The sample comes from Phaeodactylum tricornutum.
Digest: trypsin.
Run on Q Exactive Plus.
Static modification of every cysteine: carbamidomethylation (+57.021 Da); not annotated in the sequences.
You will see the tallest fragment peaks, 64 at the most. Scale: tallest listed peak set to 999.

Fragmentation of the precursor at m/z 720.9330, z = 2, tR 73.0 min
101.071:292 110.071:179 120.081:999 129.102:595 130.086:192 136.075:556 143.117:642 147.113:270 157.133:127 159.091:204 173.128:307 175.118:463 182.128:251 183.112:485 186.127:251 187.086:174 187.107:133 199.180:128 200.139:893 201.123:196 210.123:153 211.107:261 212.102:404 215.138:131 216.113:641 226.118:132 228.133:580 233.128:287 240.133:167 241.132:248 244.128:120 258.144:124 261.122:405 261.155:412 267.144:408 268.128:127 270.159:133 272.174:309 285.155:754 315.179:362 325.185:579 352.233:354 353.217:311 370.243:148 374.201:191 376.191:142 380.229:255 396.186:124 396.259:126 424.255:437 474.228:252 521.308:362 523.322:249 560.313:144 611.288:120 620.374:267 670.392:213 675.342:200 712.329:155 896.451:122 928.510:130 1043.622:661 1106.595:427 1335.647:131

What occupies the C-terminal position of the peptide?
Lysine, K.

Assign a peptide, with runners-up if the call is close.
1. QVGIPNLVVFLNK (prob. 0.99)

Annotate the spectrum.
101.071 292 a1
110.071 179 ?
120.081 999 immonium F
129.102 595 y1-H2O
130.086 192 y1-NH3
136.075 556 ?
143.117 642 ?
147.113 270 y1
157.133 127 ?
159.091 204 ?
173.128 307 ?
175.118 463 ?
182.128 251 ?
183.112 485 ?
186.127 251 ?
187.086 174 ?
187.107 133 ?
199.180 128 ?
200.139 893 a2
201.123 196 ?
210.123 153 b2-H2O
211.107 261 b2-NH3
212.102 404 ?
215.138 131 ?
216.113 641 ?
226.118 132 ?
228.133 580 b2
233.128 287 ?
240.133 167 ?
241.132 248 ?
244.128 120 y2-NH3
258.144 124 ?
261.122 405 ?
261.155 412 y2
267.144 408 b3-H2O
268.128 127 b3-NH3
270.159 133 ?
272.174 309 ?
285.155 754 b3
315.179 362 ?
325.185 579 IPN internal
352.233 354 ?
353.217 311 ?
370.243 148 ?
374.201 191 ?
376.191 142 ?
380.229 255 b4-H2O
396.186 124 ?
396.259 126 ?
424.255 437 PNLV internal
474.228 252 ?
521.308 362 y4
523.322 249 PNLVV internal
560.313 144 ?
611.288 120 ?
620.374 267 y5
670.392 213 PNLVVF internal
675.342 200 ?
712.329 155 ?
896.451 122 ?
928.510 130 ?
1043.622 661 y9
1106.595 427 ?
1335.647 131 ?

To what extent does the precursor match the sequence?
The theoretical m/z is 720.9323, which gives an error of +1.0 ppm.

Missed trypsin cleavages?
Count: 0.

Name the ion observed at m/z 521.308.
m/z 521.308: y4, the last 4 residues (FLNK), charge 1+.

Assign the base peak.
m/z 120.081 is identified as immonium F, representing the immonium ion of phenylalanine.